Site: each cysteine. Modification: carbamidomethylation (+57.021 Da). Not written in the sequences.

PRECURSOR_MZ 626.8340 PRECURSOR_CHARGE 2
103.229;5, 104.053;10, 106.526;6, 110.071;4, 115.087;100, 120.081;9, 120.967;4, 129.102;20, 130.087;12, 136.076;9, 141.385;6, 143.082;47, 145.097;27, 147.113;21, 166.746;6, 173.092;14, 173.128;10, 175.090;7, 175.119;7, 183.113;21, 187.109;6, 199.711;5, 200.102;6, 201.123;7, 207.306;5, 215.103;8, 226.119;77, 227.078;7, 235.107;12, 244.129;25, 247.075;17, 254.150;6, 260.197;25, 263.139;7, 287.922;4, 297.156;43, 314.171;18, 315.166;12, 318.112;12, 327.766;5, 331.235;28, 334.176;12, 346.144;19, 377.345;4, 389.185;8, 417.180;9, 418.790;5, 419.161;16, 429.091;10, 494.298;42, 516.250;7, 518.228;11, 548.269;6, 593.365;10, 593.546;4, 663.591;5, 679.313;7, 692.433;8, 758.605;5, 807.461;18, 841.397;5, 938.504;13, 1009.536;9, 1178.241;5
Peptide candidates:
* [Carbamyl]-VTAMDVVYALK: firm, 99%
Mods: carbamylation on the N-terminus
Formula: C56H93N13O17S
Mass error: +0.1 ppm
Share of listed intensity explained: 77%
Protein match: Histone H4 (H4C1, P62805)
Organism: Homo sapiens
Precursor neutral mass: 1251.653 Da
Order not shown by the fragments: none
Interpreted peaks: 104.053 -> immonium M; 115.087 -> a1; 129.102 -> y1-H2O; 130.087 -> y1-NH3; 136.076 -> immonium Y; 143.082 -> b1; 145.097 -> int(TA-CO); 147.113 -> y1; 173.092 -> int(TA); 187.109 -> int(DV-CO); 215.103 -> int(DV); 226.119 -> b2-H2O; 235.107 -> int(YA); 244.129 -> b2; 247.075 -> int(MD); 260.197 -> y2; 263.139 -> int(VY); 297.156 -> b3-H2O; 314.171 -> int(DVV); 315.166 -> b3; 318.112 -> int(AMD); 331.235 -> y3; 334.176 -> int(VYA); 346.144 -> int(MDV); 417.180 -> int(AMDV); 419.161 -> int(TAMD); 494.298 -> y4; 593.365 -> y5; 692.433 -> y6; 807.461 -> y7; 938.504 -> y8; 1009.536 -> y9

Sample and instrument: The specimen is from Homo sapiens. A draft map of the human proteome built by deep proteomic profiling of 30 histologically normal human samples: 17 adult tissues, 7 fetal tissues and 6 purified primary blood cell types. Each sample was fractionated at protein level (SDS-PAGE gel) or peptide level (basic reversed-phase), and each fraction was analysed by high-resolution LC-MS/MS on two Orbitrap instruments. Recorded for this sample: clinical group: histologically normal; time: adult; material: CD4+ T cells; extract: basic reversed-phase peptide fractionation; method: basic reversed-phase fractionation, LTQ Orbitrap Velos; fraction: 16. The fragments were produced by HCD.